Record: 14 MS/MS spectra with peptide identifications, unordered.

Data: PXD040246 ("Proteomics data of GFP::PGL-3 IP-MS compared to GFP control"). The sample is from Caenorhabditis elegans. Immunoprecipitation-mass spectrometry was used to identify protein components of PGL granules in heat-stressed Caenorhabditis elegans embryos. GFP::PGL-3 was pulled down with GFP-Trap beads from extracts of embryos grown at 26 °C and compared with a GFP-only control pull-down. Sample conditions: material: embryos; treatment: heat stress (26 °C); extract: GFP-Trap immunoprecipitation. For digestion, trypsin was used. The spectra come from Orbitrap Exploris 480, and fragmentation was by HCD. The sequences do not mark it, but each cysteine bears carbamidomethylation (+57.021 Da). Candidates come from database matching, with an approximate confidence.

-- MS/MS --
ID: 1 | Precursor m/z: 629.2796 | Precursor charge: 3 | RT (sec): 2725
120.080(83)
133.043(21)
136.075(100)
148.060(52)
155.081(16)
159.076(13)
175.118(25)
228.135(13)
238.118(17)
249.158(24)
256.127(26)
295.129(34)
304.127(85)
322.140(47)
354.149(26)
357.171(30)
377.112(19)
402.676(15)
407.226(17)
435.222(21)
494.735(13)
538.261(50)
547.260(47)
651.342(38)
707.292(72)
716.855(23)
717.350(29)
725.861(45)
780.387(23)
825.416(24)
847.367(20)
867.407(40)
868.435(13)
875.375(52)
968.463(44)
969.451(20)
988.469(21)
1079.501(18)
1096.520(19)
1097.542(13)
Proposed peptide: DRFQCPAINDM(+15.99)INFE
How sure: firm
Close rivals: none close
Modifications: oxidation on M11
Precursor error: +1.9 ppm
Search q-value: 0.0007
Species: Caenorhabditis elegans
Precursor neutral mass: 1884.817 Da
Ion assignments:
imm. F 120.080
b5 707.292
b7 875.375
y1 148.060
b4 547.260
y2 295.129
b5++ 354.149
b8 988.469
imm. C(cam) 133.043
NDM(+15.99) internal 377.112
b6++ 402.676
b8++ 494.735

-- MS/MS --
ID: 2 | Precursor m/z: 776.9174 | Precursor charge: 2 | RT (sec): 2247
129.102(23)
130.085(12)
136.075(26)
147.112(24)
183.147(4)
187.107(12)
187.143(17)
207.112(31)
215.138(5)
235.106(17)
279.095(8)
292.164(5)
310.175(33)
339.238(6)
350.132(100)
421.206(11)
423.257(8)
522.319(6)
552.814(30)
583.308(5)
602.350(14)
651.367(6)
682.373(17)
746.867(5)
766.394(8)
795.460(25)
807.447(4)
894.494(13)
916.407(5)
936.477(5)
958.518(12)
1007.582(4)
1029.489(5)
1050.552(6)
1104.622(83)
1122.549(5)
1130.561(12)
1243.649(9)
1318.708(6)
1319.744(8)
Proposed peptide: AYDVPLKDEVIYK
How sure: firm
Close rivals: none close
Modifications: none
Precursor error: +1.1 ppm
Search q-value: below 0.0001
Species: Caenorhabditis elegans
Precursor neutral mass: 1551.820 Da
Ion assignments:
b3 350.132
y9 1104.622
y2 310.175
a2 207.112
y9++ 552.814
imm. Y 136.075
y1 147.112
y1-H2O 129.102
PLKDEV internal 682.373
b2 235.106
y10++ 602.350
y7 894.494
b10 1130.561
y1-NH3 130.085
b11 1243.649
y6 766.394
YD internal 279.095
y3 423.257
y11 1318.708
PLK internal 339.238
y5 651.367
PLKDE internal 583.308
y2-H2O 292.164

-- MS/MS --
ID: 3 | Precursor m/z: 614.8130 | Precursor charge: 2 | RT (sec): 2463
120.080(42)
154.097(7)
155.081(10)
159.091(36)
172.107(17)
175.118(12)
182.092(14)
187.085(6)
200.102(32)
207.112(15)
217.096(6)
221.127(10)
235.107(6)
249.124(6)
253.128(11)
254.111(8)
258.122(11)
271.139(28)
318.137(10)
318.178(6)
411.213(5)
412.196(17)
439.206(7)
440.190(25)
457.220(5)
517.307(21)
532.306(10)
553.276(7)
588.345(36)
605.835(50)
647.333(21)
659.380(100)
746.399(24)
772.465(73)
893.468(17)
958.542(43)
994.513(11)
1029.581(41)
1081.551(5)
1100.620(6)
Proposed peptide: FSTFVDTLNGK
How sure: firm
Close rivals: none close
Modifications: none
Precursor error: -1.7 ppm
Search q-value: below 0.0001
Species: Caenorhabditis elegans
Precursor neutral mass: 1227.611 Da
Ion assignments:
imm. F 120.080
y7 746.399
y6 647.333
y8 893.468
a2 207.112
y9 994.513
y5 532.306
b2 235.107
b2-H2O 217.096
y3 318.178
y10 1081.551

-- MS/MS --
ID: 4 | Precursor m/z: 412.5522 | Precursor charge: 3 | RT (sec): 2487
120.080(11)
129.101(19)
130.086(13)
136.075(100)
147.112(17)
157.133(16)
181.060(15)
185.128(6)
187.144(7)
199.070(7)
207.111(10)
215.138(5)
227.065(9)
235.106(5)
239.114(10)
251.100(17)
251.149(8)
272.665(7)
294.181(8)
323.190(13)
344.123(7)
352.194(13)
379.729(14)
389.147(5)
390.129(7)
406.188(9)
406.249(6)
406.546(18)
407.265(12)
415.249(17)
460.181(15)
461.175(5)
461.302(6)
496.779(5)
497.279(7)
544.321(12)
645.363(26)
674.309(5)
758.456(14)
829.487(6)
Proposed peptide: QDYALTHLFK
How sure: firm
Close rivals: none close
Modifications: none
Precursor error: +0.1 ppm
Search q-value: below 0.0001
Species: Caenorhabditis elegans
Precursor neutral mass: 1234.635 Da
Ion assignments:
imm. Y 136.075
y5 645.363
y1-H2O 129.101
p-H2O+++ 406.546
y1 147.112
y7++ 415.249
AL-CO internal 157.133
b4-H2O 460.181
y6 758.456
y6++ 379.729
y5++ 323.190
LTH internal 352.194
y1-NH3 130.086
y4 544.321
y3 407.265
imm. F 120.080
YA-CO internal 207.111
TH internal 239.114
b2-NH3 227.065
b7-H2O++ 406.188
y2 294.181
HL internal 251.149
b3-NH3 390.129
y4++ 272.665
LT-CO internal 187.144
y7-H2O++ 406.249
AL internal 185.128
y7 829.487
y8++ 496.779
YA internal 235.106
b3-H2O 389.147
b6-H2O 674.309
LT internal 215.138

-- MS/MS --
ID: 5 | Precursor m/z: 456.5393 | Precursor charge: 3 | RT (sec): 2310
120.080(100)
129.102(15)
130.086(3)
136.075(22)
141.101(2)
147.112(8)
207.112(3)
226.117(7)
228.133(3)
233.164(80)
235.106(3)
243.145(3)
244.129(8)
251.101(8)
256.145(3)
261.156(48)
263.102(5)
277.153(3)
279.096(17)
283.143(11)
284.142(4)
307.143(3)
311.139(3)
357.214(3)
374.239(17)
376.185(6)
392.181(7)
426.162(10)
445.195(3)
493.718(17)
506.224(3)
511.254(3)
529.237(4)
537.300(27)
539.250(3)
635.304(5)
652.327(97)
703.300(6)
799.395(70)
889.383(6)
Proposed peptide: FYAPWCVHCK
How sure: firm
Close rivals: none close
Modifications: only the fixed ones
Precursor error: +0.7 ppm
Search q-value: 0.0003
Species: Caenorhabditis elegans
Precursor neutral mass: 1366.596 Da
Ion assignments:
imm. F 120.080
imm. Y 136.075
y7++ 493.718
y1-H2O 129.102
a2 283.143
y1 147.112
y5 703.300
y6 889.383
y8++ 529.237
b2 311.139
y2 307.143
y1-NH3 130.086
y6++ 445.195

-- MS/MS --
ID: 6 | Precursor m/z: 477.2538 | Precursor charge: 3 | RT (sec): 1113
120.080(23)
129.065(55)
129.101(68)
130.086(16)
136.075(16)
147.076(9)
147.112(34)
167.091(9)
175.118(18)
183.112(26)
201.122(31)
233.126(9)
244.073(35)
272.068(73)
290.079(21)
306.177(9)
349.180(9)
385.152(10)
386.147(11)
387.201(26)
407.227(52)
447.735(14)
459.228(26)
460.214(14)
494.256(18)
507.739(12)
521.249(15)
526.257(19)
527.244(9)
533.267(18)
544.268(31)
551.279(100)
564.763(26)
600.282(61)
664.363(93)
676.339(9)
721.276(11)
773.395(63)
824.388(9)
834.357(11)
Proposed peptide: KAEQSIPCQLQK
How sure: good
Close rivals: none close
Modifications: only the fixed ones
Precursor error: +0.0 ppm
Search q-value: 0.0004
Species: Caenorhabditis elegans
Precursor neutral mass: 1428.740 Da
Ion assignments:
y9++ 551.279
y1-H2O 129.101
y6 773.395
y1 147.112
b5 544.268
b2-NH3 183.112
y6++ 387.201
b5-H2O 526.257
y1-NH3 130.086
PCQ internal 386.147
y5 676.339
b5-NH3 527.244

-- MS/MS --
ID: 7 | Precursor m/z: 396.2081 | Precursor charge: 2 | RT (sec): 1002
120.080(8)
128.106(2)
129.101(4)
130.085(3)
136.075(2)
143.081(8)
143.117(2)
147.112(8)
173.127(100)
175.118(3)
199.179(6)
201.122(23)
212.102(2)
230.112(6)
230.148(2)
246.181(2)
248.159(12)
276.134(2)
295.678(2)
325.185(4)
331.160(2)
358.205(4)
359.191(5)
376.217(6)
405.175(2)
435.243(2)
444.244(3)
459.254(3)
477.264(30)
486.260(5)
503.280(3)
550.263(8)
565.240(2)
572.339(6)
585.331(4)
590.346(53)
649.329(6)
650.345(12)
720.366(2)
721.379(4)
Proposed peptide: AAVDM(+15.99)LR
How sure: good
Close rivals: none close
Modifications: oxidation on M5
Precursor error: +1.2 ppm
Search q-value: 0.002
Species: Caenorhabditis elegans
Precursor neutral mass: 790.402 Da
Ion assignments:
b2 143.081
y4 550.263
y5 649.329
y5-CH4SO 585.331
y1 175.118
y3 435.243
y6 720.366

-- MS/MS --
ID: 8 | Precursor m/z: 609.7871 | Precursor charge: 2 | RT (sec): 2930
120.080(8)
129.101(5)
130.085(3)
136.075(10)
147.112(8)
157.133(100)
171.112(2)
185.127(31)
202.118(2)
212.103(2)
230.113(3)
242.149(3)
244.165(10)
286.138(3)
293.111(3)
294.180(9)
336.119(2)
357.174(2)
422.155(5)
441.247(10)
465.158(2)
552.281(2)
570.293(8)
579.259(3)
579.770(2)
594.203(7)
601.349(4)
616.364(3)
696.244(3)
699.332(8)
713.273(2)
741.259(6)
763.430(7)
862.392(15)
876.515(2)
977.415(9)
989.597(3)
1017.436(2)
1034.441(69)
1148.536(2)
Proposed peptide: ALGDYEEFFK
How sure: firm
Close rivals: none close
Modifications: none
Precursor error: -0.7 ppm
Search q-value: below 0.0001
Species: Caenorhabditis elegans
Precursor neutral mass: 1217.560 Da
Ion assignments:
a2 157.133
y8 1034.441
b2 185.127
y6 862.392
y3 441.247
imm. Y 136.075
y2 294.180
y7 977.415
imm. F 120.080
y4 570.293
y5 699.332
y1 147.112
y1-H2O 129.101
YEE internal 422.155
b3 242.149
y1-NH3 130.085
YE internal 293.111
LGD internal 286.138
LG internal 171.112
GDY internal 336.119
GDYE internal 465.158
y4-H2O 552.281
b4 357.174

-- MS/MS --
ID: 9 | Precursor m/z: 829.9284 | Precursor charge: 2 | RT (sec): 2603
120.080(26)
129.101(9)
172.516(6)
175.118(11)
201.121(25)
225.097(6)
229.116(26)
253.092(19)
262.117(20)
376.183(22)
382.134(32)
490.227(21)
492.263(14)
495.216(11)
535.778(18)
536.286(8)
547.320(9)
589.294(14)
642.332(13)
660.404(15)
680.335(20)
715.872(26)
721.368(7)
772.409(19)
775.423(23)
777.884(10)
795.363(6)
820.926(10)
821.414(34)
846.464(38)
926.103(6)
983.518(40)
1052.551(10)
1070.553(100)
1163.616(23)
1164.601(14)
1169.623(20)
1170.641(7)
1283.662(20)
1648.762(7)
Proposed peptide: DLFNVSHADITTVAR
How sure: firm
Close rivals: none close
Modifications: none
Precursor error: -0.1 ppm
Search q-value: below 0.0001
Species: Caenorhabditis elegans
Precursor neutral mass: 1657.842 Da
Ion assignments:
y10 1070.553
y9 983.518
y8 846.464
p-NH3++ 821.414
imm. F 120.080
y13++ 715.872
b2 229.116
a2 201.121
y7 775.423
b3 376.183
b4 490.227
y11 1169.623
y12 1283.662
FN internal 262.117
y14++ 772.409
y10++ 535.778
y6 660.404
b5 589.294
y9++ 492.263
y12++ 642.332
y1 175.118
p-H2O++ 820.926
y10-H2O 1052.551
y5 547.320
b7-H2O 795.363
SH internal 225.097

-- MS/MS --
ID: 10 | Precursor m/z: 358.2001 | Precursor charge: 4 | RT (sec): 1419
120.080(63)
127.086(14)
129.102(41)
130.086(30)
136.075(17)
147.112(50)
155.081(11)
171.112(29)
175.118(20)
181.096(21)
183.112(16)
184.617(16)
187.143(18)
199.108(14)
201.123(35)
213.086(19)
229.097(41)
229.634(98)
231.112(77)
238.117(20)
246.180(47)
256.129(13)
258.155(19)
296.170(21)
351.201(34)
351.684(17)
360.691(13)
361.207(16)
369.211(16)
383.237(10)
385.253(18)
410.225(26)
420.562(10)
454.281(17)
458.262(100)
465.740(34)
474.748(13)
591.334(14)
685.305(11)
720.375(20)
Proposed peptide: LGPTIEVEHAHVK
How sure: firm
Close rivals: none close
Modifications: none
Precursor error: -0.9 ppm
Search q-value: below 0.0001
Species: Caenorhabditis elegans
Precursor neutral mass: 1428.771 Da
Ion assignments:
y1 147.112
y2 246.180
y1-H2O 129.102
y8-H2O++ 465.740
b4-H2O 351.201
y1-NH3 130.086
b2 171.112
y7++ 410.225
y5++ 296.170
GPT-H2O internal 238.117
y6 720.375
y6-H2O++ 351.684
b4 369.211
y5 591.334
y8++ 474.748
GPT internal 256.129
y6++ 360.691
y3 383.237
y11+++ 420.562

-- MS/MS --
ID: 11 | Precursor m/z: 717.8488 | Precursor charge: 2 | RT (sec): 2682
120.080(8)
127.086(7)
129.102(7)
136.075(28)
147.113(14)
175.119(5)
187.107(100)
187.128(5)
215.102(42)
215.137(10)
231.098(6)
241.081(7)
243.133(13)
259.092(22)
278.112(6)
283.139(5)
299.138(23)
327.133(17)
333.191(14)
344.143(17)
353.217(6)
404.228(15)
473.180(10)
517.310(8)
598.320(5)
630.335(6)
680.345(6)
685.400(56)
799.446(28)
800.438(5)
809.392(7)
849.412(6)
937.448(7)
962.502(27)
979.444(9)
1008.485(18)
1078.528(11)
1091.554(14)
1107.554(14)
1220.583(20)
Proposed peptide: DVEEYNPALAWK
How sure: firm
Close rivals: none close
Modifications: none
Precursor error: +0.2 ppm
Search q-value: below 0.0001
Species: Caenorhabditis elegans
Precursor neutral mass: 1433.683 Da
Ion assignments:
a2 187.107
y6 685.400
b2 215.102
imm. Y 136.075
y7 799.446
y8 962.502
EE internal 259.092
y10 1220.583
b3 344.143
y3 404.228
y1 147.113
y2 333.191
y9 1091.554
b4 473.180
y4 517.310
y1-H2O 129.102
EE-H2O internal 241.081
YN internal 278.112
EE-CO internal 231.098
PALA internal 353.217
NPA internal 283.139

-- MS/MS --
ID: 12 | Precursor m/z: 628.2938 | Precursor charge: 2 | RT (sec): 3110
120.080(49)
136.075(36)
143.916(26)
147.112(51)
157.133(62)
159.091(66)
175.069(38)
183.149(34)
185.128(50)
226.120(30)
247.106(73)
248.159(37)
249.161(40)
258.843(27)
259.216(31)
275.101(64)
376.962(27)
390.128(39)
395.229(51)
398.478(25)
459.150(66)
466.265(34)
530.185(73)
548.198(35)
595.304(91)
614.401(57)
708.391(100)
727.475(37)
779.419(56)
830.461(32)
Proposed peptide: (-17.03)-QYDSALEAFTK
How sure: firm
Close rivals: none close
Modifications: cyclisation to pyroglutamate on the N-terminus
Precursor error: -3.0 ppm
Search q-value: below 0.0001
Species: Caenorhabditis elegans
Precursor neutral mass: 1254.573 Da
Ion assignments:
y6 708.391
y5 595.304
b5-H2O 530.185
a2 247.106
b4-H2O 459.150
b2 275.101
AL-CO internal 157.133
y7 779.419
y3 395.229
y1 147.112
AL internal 185.128
imm. F 120.080
b3 390.128
y2 248.159
imm. Y 136.075
b5 548.198
y4 466.265

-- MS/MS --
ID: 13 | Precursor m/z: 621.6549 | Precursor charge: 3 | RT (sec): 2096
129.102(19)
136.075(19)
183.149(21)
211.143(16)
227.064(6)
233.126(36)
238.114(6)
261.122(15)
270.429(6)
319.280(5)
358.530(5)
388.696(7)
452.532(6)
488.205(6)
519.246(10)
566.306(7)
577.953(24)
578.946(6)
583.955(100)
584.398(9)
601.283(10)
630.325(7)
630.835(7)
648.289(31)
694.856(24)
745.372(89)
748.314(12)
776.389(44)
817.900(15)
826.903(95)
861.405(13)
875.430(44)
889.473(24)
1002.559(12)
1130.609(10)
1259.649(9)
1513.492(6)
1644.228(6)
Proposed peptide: LPYTEEQLIKEEQSR
How sure: firm
Close rivals: none close
Modifications: none
Precursor error: +0.4 ppm
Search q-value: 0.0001
Species: Caenorhabditis elegans
Precursor neutral mass: 1861.943 Da
Ion assignments:
y14+++ 583.955
y13++ 826.903
y12++ 745.372
y6 776.389
y14++ 875.430
PY-CO internal 233.126
y5 648.289
y11++ 694.856
y7 889.473
a2 183.149
imm. Y 136.075
b2 211.143
PY internal 261.122
y13-H2O++ 817.900
b7 861.405
y8 1002.559
PYTEEQ internal 748.314
y4 519.246
y9 1130.609
y10 1259.649
y10++ 630.325
y6++ 388.696

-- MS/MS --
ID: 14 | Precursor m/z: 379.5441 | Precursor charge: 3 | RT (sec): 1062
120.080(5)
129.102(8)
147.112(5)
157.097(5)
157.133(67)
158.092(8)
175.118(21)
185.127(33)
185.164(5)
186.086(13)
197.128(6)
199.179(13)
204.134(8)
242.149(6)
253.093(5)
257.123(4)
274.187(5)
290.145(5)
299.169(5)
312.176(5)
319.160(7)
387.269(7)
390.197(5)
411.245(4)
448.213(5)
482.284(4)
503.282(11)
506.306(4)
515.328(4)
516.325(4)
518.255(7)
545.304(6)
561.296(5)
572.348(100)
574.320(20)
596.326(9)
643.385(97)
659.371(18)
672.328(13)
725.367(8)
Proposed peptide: IINAENAVHR
How sure: good
Close rivals: none close
Modifications: none
Precursor error: +0.6 ppm
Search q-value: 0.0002
Species: Caenorhabditis elegans
Precursor neutral mass: 1135.610 Da
Ion assignments:
y1 175.118
a2 199.179
y5 596.326
y1-NH3 158.092
y6 725.367
y7-NH3++ 390.197
y2 312.176
y4 482.284
y3 411.245